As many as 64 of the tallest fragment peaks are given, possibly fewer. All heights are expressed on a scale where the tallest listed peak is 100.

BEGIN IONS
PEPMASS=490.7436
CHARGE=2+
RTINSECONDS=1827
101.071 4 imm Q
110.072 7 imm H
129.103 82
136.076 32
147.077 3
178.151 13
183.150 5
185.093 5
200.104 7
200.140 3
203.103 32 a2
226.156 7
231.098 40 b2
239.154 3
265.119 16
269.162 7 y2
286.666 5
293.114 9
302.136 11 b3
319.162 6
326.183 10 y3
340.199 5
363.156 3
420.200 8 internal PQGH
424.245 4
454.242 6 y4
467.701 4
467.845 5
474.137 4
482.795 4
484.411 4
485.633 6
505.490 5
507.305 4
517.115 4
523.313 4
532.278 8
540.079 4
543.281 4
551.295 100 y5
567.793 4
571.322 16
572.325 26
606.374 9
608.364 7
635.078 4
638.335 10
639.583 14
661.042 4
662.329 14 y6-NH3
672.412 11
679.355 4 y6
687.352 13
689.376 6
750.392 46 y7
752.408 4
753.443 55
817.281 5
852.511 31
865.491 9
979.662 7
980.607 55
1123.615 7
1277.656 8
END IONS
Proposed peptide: TEAQPQGHL
Confidence: almost certain, 99%
Mods: none
Elemental formula: C41H65N13O15
Monoisotopic mass: 979.4723 Da
Intensity explained: 33%
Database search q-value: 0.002
Protein: Class A basic helix-loop-helix protein 15 (BHLHA15, Q7RTS1)
Location: 167-175
Likely co-fragmented peptide: KVFVGRFK, charge 2, m/z 490.81; its peaks: y4 507.305, y5 606.374, y6 753.443, y7 852.511

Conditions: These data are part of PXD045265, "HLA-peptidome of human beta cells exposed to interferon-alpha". organism=Homo sapiens. Sample details: strain: ECN90 beta-cell line; material: pancreatic beta cells; treatment: interferon-alpha; fraction: odd HPLC fractions pool. Measurement was carried out with no protease digestion. Source instrument: Q Exactive HF.